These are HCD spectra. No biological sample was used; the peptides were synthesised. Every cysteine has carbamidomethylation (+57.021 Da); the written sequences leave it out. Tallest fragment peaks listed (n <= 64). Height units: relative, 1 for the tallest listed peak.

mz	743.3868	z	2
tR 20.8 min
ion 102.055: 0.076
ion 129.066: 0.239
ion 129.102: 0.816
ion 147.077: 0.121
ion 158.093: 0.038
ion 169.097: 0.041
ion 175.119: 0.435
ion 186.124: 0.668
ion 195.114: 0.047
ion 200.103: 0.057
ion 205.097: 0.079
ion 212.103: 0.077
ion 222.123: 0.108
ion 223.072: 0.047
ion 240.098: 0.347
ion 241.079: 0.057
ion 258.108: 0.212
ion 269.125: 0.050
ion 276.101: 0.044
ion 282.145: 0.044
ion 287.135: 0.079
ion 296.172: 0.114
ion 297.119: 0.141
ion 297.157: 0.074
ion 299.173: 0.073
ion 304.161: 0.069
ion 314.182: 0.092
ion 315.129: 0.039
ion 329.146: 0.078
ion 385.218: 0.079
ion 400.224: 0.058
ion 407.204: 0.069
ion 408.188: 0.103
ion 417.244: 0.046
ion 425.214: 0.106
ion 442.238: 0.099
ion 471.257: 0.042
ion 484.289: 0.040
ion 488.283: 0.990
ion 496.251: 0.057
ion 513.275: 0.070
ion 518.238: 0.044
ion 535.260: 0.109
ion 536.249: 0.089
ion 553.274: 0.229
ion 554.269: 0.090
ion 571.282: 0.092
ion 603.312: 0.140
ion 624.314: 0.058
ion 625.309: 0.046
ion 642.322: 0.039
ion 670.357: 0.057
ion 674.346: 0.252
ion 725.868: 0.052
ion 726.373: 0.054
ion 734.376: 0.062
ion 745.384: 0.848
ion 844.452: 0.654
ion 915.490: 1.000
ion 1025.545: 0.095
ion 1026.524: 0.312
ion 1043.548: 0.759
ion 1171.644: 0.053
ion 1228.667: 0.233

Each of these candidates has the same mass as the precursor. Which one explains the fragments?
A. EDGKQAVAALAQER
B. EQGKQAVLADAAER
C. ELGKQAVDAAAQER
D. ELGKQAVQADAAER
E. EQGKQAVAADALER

EQGKQAVAADALER, option E.

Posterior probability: 99%
Ion assignments: 175.119 [y1 +R]; 304.161 [y2 +E]; 417.244 [y3 +L]; 488.283 [y4 +A]; 603.312 [y5 +D]; 674.346 [y6 +A]; 745.384 [y7 +A]; 844.452 [y8 +V]; 915.490 [y9 +A]; 1043.548 [y10 +Q]; 1171.644 [y11 +K]; 1228.667 [y12 +G]; 258.108 [b2 +EQ]; 315.129 [b3 +G]; 571.282 [b5 +KQ]; 642.322 [b6 +A]; 442.238 [b9^2+ +VAA]; 158.093 [y1-NH3]; 471.257 [y4-NH3]; 1025.545 [y10-H2O]; 1026.524 [y10-NH3]; 513.275 [y10-H2O^2+]; 670.357 [y13-NH3^2+]; 240.098 [b2-H2O]; 241.079 [b2-NH3]; 297.119 [b3-H2O]; 425.214 [b4-H2O]; 553.274 [b5-H2O]; 624.314 [b6-H2O]; 102.055 [a1]; 287.135 [a3]; 734.376 [parent-H2O^2+]; 186.124 [GK internal]; 200.103 [QA internal]; 299.173 [QAV internal]; 314.182 [QGK internal]; 329.146 [AADA internal]; 385.218 [GKQA internal]